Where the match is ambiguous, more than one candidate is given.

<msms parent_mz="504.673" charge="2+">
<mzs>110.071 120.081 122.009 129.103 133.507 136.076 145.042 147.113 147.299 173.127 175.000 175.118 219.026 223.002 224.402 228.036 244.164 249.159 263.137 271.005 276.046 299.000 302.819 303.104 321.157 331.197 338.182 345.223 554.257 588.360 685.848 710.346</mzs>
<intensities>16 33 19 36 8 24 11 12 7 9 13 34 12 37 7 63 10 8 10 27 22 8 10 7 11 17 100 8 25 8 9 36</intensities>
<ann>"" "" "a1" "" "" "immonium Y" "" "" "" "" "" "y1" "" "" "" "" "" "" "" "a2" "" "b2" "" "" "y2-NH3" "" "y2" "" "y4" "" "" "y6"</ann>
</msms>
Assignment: C(mmts)C(mmts)GVTDYR
Estimated confidence: 98%
Formula: C38H61N11O13S4
Calculated monoisotopic mass: 1007.3333 Da
Share of listed intensity explained: 43%
Bond coverage: 4 of 7
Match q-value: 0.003
Protein match: Tetraspanin-6 (TSPAN6, O43657)
Cleavage: one end was not made by the enzyme
Residues the ladder does not order: G3-V4, T5-D6

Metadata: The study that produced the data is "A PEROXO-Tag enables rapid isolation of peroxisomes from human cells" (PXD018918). The sample analysed here came from Homo sapiens. The protease used was trypsin. Data acquired on Q Exactive HF-X.